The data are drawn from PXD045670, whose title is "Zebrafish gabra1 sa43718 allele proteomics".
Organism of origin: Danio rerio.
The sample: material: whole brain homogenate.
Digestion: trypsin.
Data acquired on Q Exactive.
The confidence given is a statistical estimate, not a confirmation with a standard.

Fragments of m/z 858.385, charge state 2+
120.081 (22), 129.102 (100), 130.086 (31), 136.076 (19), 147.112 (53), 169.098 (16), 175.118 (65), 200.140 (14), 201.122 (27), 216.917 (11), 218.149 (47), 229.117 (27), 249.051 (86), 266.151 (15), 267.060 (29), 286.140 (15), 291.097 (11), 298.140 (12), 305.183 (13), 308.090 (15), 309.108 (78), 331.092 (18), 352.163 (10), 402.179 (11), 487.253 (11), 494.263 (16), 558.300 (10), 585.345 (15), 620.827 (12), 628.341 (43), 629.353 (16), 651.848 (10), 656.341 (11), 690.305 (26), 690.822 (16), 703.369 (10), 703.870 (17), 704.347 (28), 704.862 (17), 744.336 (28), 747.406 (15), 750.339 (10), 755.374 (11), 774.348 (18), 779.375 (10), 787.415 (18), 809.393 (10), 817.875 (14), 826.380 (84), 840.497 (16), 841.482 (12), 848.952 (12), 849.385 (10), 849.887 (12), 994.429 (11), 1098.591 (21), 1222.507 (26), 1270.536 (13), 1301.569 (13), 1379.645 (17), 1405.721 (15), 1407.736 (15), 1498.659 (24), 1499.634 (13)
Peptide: IDSVDEERYDFEAK (confidence 90%)
Calculated monoisotopic mass: 1714.7686 Da | Share of listed intensity explained: 33% | Bonds covered: 5 of 13 | Source protein: Troponin I, skeletal, slow c isoform X1 (tnni1c, A0AC58HUK7) | Protein positions: 131-144 | Species: Danio rerio | Measured neutral mass: 1714.755 Da | Order not fixed by the main ion series: I1-D2, S3-V4, D5-D10, F11-E12
Interpreted peaks: 147.112 is y1; 218.149 is y2; 494.263 is y4; 1301.569 is y10; 744.336 is y12(2+); 229.117 is b2; 1222.507 is b10; 1498.659 is b12; 129.102 is y1-18; 130.086 is y1-17; 200.140 is y2-18; 298.140 is b3-18; 201.122 is a2; 849.385 is p-18(2+); 849.887 is p-17(2+); 120.081 is immonium F; 136.076 is immonium Y